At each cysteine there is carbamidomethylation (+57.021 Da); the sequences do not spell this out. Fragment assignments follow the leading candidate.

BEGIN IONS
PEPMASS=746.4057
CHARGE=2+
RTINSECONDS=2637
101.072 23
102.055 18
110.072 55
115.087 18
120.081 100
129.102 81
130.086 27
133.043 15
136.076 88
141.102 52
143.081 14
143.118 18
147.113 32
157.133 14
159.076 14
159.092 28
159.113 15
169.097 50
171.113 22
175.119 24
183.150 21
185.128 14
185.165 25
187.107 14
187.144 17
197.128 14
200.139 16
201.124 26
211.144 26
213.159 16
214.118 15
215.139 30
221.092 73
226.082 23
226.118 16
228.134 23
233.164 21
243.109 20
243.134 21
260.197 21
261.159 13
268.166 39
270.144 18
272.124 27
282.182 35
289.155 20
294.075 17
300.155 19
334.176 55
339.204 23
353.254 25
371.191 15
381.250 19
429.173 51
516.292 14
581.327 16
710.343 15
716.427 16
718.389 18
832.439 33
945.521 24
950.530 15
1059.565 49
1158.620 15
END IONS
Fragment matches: {"147.113": "y1 +K", "260.197": "y2 +I", "718.389": "y6", "832.439": "y7 +N", "945.521": "y8 +L", "1059.565": "y9 +N", "1158.620": "y10 +V", "221.092": "b2 +YG", "334.176": "b3 +L", "129.102": "y1-H2O", "130.086": "y1-NH3", "101.072": "immonium Q", "133.043": "immonium C(cam)", "136.076": "immonium Y"}
Possible identities:
#1 YGLVNLNCGQLIK: secure, 99%
Mods: only the fixed ones; Calculated monoisotopic mass: 1490.7915 Da; Precursor error: +3.6 ppm; Share of listed intensity explained: 32%; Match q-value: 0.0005; Order not fixed by the main ion series: Y1-G2, C8-L11

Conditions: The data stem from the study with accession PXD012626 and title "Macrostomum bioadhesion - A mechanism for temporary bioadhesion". The sample was obtained from Macrostomum lignano. Experimental condition: strain: DV1. Proteolysis: trypsin. Fragment spectra were generated by HCD and measured on Q Exactive.